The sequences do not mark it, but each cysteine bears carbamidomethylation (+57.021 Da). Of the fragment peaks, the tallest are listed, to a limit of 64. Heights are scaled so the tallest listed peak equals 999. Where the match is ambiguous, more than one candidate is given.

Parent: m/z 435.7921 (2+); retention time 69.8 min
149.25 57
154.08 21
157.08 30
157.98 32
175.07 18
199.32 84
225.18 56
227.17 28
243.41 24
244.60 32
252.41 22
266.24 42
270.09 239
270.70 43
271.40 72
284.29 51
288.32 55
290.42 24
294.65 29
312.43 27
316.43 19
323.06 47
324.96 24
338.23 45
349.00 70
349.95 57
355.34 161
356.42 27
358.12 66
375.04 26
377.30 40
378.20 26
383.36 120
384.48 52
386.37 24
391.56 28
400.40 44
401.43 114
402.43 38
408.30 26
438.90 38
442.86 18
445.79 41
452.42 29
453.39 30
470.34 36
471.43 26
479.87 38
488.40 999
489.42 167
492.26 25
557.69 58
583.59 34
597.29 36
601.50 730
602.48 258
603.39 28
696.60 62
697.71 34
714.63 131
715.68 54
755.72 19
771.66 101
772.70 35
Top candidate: VGILSLLR
Match confidence: high
Share of listed intensity explained: 64%; Backbone bonds with an ion: 6 of 7; Observed mass: 869.570 Da; Order not fixed by the main ion series: L7-R8
Ion assignments: b3 (270.09) | y2 (288.32) | a4 (355.34) | b4 or y3-H2O (383.36) | y3 (401.43) | y3 13C (402.43) | b5-H2O (452.42) | y4 (488.40) | y4 13C (489.42) | y5 (601.50) | y5 13C (602.48) | y6 (714.63) | y6 13C (715.68) | y7 (771.66) | y7 13C (772.70)

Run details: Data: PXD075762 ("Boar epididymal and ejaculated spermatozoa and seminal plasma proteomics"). Material from Sus scrofa domesticus was analysed. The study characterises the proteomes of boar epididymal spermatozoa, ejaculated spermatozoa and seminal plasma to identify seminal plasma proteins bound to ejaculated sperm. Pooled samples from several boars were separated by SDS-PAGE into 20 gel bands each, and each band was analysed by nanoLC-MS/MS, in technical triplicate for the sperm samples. Sample conditions: strain: Pietrain; material: epididymal spermatozoa; health: mature fertile; fraction: gel band 17; extract: SDS extraction, SDS-PAGE in-gel tryptic digest. Digestion was done with trypsin. Mass spectrometer: LTQ Orbitrap Velos. Fragmentation method: CID. Fragments were measured at unit resolution, so match them within 0.5 m/z.